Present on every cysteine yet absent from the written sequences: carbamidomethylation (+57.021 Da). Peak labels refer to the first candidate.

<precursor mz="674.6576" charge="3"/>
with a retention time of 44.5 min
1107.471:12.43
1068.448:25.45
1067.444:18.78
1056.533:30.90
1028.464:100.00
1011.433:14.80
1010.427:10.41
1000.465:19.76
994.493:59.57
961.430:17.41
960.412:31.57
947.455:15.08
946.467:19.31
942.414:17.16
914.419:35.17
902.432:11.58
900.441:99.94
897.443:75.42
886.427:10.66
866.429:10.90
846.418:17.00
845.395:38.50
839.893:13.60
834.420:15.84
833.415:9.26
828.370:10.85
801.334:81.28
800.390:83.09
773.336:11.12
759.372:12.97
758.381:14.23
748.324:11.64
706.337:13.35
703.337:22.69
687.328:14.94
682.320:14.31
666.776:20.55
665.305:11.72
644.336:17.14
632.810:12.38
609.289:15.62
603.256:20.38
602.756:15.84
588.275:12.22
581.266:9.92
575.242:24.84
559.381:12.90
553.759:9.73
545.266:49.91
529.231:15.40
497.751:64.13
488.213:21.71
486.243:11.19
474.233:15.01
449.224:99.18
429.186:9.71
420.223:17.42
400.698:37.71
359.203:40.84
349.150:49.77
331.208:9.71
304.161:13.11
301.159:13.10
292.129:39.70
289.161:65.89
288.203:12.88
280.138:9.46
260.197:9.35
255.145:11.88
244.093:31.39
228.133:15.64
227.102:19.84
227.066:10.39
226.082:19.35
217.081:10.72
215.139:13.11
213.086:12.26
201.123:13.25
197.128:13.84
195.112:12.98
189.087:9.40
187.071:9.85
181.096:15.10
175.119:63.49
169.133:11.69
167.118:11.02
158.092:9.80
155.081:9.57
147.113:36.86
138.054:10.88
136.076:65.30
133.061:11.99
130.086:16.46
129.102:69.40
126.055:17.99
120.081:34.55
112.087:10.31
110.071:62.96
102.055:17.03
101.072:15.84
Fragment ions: Imm-E 102.055 | Imm-R-NH3 112.087 | y1-NH3 158.092 | y1 175.119 | y2 289.161 | y7²⁺ 400.698 | y8²⁺ 449.224 | b4 488.213 | y9²⁺ 497.751 | b5 575.242 | PPGIED internal 609.289 | y6 703.337 | y14-NH3²⁺ 759.372 | y7 800.390 | b7 801.334 | a8 886.427 | y8 897.443 | b8 914.419 | y9 994.493 | a9 1000.465 | b9-NH3 1011.433 | b9 1028.464
First choice: SREDSPELNPPPGIEDNR
ID confidence: 99%
Also possible: n/a
PTMs: none; Precursor mass error: +2.9 ppm; Matched intensity: 38%; Cleavages seen: 10 of 17; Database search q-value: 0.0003; Protein match: Histone-lysine N-methyltransferase 2A (KMT2A, Q03164); Location: 1854-1871; Protein's organism: Homo sapiens; Observed mass: 2020.951 Da; Order taken from the database: S1-D4, P6-E7, G13-D16

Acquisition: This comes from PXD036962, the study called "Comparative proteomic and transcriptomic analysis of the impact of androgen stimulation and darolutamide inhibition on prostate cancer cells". Sample from Homo sapiens. VCaP cells lysed in 5% SDS, trypsin digestion (S-trap), high-pH reverse phase fractionation into 6 fractions, 2 h nanoLC-MS/MS on Q Exactive Plus, label-free quantification with MaxQuant. Experimental condition: strain: VCaP; material: prostate cancer cell line. Cleaved with trypsin. Mass spectrometer Q Exactive Plus, fragmentation HCD.